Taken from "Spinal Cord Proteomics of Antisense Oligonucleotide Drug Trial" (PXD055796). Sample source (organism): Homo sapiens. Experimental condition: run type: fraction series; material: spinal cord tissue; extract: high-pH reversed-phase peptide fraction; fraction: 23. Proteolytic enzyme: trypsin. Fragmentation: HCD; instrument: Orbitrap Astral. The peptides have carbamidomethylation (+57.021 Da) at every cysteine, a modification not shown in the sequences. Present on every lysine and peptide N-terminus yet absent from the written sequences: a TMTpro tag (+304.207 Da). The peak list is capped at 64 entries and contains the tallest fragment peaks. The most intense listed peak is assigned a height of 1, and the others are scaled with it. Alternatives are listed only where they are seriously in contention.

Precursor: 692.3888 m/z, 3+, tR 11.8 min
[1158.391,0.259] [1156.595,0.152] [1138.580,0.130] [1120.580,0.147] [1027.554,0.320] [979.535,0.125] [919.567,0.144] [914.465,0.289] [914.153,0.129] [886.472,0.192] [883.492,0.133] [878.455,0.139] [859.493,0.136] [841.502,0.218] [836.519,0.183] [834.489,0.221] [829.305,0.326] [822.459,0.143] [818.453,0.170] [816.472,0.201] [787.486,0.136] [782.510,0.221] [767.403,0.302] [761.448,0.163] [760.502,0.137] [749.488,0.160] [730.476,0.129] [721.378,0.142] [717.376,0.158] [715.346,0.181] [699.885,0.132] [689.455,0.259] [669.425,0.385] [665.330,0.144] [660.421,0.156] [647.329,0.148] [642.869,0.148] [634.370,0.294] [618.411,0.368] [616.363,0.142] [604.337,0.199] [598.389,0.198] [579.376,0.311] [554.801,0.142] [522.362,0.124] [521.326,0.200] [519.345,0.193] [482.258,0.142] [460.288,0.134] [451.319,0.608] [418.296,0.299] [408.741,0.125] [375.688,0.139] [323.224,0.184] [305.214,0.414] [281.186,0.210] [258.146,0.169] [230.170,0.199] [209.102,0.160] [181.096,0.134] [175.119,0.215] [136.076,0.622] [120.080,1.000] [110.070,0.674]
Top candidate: NGAGYFLEHLAFK
Probability: 99%
Runners-up: none
Calculated monoisotopic mass: 2074.1497 Da | Precursor mass error: -2.5 ppm | Intensity explained: 42% | Cleavages seen: 9 of 12 | From protein: Cytochrome b-c1 complex subunit 1, mitochondrial (UQCRC1, P31930) | Location: 87-99 | Taxon: Homo sapiens | Cleavage: one end was not made by the enzyme | Residues whose order the peaks leave open: N1-G4
Peak annotations:
[1158.391,0.259][unknown] [1156.595,0.152][b8] [1138.580,0.130][b8-H2O] [1120.580,0.147][unknown] [1027.554,0.320][b7] [979.535,0.125][unknown] [919.567,0.144][y5] [914.465,0.289][b6] [914.153,0.129][unknown] [886.472,0.192][a6] [883.492,0.133][unknown] [878.455,0.139][unknown] [859.493,0.136][unknown] [841.502,0.218][unknown] [836.519,0.183][unknown] [834.489,0.221][unknown] [829.305,0.326][unknown] [822.459,0.143][unknown] [818.453,0.170][unknown] [816.472,0.201][unknown] [787.486,0.136][unknown] [782.510,0.221][y4] [767.403,0.302][b5] [761.448,0.163][unknown] [760.502,0.137][unknown] [749.488,0.160][unknown] [730.476,0.129][unknown] [721.378,0.142][unknown] [717.376,0.158][unknown] [715.346,0.181][unknown] [699.885,0.132][unknown] [689.455,0.259][unknown] [669.425,0.385][y3] [665.330,0.144][unknown] [660.421,0.156][unknown] [647.329,0.148][b9²⁺] [642.869,0.148][unknown] [634.370,0.294][unknown] [618.411,0.368][unknown] [616.363,0.142][unknown] [604.337,0.199][b4] [598.389,0.198][y2] [579.376,0.311][unknown] [554.801,0.142][unknown] [522.362,0.124][unknown] [521.326,0.200][unknown] [519.345,0.193][unknown] [482.258,0.142][unknown] [460.288,0.134][y5²⁺] [451.319,0.608][y1] [418.296,0.299][unknown] [408.741,0.125][unknown] [375.688,0.139][unknown] [323.224,0.184][unknown] [305.214,0.414][cleaved tag] [281.186,0.210][unknown] [258.146,0.169][unknown] [230.170,0.199][unknown] [209.102,0.160][unknown] [181.096,0.134][unknown] [175.119,0.215][unknown] [136.076,0.622][immonium Y] [120.080,1.000][immonium F] [110.070,0.674][immonium H]